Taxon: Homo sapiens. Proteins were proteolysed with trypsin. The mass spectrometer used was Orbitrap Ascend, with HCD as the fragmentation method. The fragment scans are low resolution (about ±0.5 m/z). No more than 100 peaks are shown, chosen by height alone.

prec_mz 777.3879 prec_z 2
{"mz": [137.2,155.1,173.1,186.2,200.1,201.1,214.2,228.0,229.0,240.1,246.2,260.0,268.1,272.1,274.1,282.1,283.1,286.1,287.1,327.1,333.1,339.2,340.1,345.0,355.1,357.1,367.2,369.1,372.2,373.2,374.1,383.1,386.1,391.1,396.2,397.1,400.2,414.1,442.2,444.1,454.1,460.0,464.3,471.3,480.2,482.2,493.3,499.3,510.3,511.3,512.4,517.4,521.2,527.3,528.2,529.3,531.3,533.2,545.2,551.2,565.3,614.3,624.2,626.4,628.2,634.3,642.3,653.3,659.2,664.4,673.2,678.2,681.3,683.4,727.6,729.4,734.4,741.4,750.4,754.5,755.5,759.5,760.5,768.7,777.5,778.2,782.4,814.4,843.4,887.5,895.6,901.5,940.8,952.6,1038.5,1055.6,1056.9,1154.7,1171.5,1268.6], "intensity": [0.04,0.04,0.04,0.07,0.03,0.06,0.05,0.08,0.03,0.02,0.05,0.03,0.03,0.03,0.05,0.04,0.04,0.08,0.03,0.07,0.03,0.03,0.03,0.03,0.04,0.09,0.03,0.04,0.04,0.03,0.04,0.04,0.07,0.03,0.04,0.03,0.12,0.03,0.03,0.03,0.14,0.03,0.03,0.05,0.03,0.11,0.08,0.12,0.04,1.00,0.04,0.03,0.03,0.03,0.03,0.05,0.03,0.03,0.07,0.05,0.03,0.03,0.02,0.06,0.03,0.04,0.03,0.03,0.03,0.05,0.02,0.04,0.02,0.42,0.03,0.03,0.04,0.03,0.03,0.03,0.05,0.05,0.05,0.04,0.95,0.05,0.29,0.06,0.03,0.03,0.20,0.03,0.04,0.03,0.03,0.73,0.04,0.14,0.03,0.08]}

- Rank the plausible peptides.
  GDINVC(+57.02)IVGDPSTAK(+8.01), very strong

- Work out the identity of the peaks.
  137.2 y1-H2O, 173.1 b2, 268.1 b3-H2O, 286.1 b3, 327.1 y3, 372.2 a4, 383.1 b4-NH3, 400.2 b4, 471.3 a5, 482.2 b5-NH3, 493.3 y5-H2O, 499.3 b5, 511.3 y5, 512.4 y5 13C, 626.4 y6, 642.3 b6-NH3, 659.2 b6, 683.4 y7, 754.5 b7-H2O, 782.4 y8, 895.6 y9, 1038.5 y10-NH3, 1055.6 y10, 1154.7 y11, 1268.6 y12